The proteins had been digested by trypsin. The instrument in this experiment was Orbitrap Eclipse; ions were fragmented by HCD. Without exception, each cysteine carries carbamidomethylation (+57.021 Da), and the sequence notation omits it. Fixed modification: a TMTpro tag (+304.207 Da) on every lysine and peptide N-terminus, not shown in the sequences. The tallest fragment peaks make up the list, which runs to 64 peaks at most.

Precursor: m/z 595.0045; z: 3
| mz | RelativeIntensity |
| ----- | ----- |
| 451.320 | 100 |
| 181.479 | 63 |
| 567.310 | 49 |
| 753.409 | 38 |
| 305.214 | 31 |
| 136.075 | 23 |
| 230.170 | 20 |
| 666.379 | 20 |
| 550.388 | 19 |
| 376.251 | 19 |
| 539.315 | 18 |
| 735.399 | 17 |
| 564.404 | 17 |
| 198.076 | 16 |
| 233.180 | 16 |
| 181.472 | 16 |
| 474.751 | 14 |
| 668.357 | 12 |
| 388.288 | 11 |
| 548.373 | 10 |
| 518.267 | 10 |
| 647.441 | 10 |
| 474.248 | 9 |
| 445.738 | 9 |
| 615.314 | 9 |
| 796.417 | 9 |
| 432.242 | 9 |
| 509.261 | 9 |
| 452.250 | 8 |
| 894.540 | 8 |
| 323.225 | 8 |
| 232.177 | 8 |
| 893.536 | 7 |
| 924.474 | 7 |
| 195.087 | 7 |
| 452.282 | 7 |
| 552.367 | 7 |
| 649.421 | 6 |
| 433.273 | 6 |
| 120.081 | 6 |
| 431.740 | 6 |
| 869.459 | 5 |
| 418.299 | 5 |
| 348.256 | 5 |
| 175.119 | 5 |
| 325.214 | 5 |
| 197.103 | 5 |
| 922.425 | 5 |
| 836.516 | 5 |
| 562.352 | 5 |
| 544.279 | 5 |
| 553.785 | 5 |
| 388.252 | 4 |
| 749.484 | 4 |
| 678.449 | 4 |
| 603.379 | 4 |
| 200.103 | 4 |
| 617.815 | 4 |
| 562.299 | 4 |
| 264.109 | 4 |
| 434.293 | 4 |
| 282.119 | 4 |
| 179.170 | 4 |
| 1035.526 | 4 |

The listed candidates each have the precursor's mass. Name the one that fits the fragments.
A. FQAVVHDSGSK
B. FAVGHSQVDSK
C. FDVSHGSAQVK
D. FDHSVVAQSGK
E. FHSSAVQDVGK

The answer is C. The counts of b and y ions that match are 3 for A, 4 for B, 12 for C, 6 for D and 3 for E.

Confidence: 99%
Ion assignments: 120.081 = imm(F) | 195.087 = internal HG | 200.103 = internal AQ | 264.109 = internal SHG-H2O | 282.119 = internal SHG | 305.214 = cleaved tag | 434.293 = y1-NH3+ | 445.738 = b5++ | 451.320 = y1+ | 452.282 = b1+ | 474.248 = b6++ | 539.315 = a2+ | 544.279 = b8-H2O++ | 550.388 = y2+ | 567.310 = b2+ | 666.379 = b3+ | 678.449 = y3+ | 735.399 = b4-H2O+ | 749.484 = y4+ | 753.409 = b4+ | 836.516 = y5+ | 893.536 = y6+ | 894.540 = y6+ M+1